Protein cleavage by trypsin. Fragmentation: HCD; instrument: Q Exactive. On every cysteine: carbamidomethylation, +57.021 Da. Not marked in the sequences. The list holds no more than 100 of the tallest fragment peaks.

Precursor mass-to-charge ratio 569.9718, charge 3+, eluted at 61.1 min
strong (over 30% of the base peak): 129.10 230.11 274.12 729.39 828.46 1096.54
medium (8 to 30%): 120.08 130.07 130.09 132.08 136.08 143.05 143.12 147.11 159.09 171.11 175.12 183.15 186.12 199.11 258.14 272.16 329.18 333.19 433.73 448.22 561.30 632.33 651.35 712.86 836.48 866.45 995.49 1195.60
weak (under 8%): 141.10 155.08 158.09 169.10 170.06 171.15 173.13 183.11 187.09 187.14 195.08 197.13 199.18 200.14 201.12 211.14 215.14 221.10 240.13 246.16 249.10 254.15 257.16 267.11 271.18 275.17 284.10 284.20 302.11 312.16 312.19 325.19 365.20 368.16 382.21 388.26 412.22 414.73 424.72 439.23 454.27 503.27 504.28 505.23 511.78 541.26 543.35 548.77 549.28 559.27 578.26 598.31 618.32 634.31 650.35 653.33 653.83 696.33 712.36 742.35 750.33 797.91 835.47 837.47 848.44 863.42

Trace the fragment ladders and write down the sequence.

A neutral mass of 1706.894 Da follows from the precursor at m/z 569.9718 with charge 3+.

Reading from the C-terminal end, the y series starts at water plus a proton (19.018):
y1 175.12: +156.10 = R
y2 246.16: +71.04 = A
y3 333.19: +87.03 = S
y4 448.22: +115.03 = D
y5 561.30: +113.08 = L/I
y6 632.33: +71.03 = A
y7 729.39: +97.06 = P
y8 866.45: +137.06 = H
y9 995.49: +129.04 = E
y10 1096.54: +101.05 = T
y11 1195.60: +99.06 = V
From the final y ion to the full peptide (MH+): 512.30 = unidentified residues

From a start of one proton (1.007), the b ions read from the N-terminal end:
b2 171.11: +170.10 = a gap that could be A + V, or G + L/I
b3 284.20: +113.09 = L/I

Joining the ladders at b 284.20 and y 1195.60: 229.11 = a gap that could be Q + T

These singly charged ions give only part of the sequence: [170.10]L[229.11]VTEHPALDSAR. L stands for leucine or isoleucine, which have the same mass.

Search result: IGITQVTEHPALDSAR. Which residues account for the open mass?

The gap of 170.10 is IG, calculated 170.106.
The gap of 229.11 is TQ, calculated 229.106.
Whole peptide: calculated 1706.895 Da, measured 1706.894.

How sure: 99%
Annotated peaks: 141.10: int. PA-28, 143.12: a2, 158.09: y1-17, 169.10: int. PA, 171.11: b2, 173.13: int. VT-28, 175.12: y1, 183.11: int. VT-18, 187.14: int. IT-28, 197.13: int. IT-18, 201.12: int. VT, 215.14: int. IT, 230.11: int. TQ, 246.16: y2, 249.10: int. EH-18, 254.15: int. GIT-18, 267.11: int. EH, 272.16: int. GIT, 284.20: b3, 329.18: int. TQV, 333.19: y3, 365.20: y7^2, 368.16: int. TEH, 424.72: y8-18^2, 433.73: y8^2, 448.22: y4, 548.77: y10^2, 561.30: y5, 598.31: y11^2, 632.33: y6, 653.33: y12-18^2, 653.83: y12-17^2, 712.36: y7-17, 712.86: y13^2, 729.39: y7, 797.91: y15^2, 848.44: y8-18, 866.45: y8, 995.49: y9, 1096.54: y10, 1195.60: y11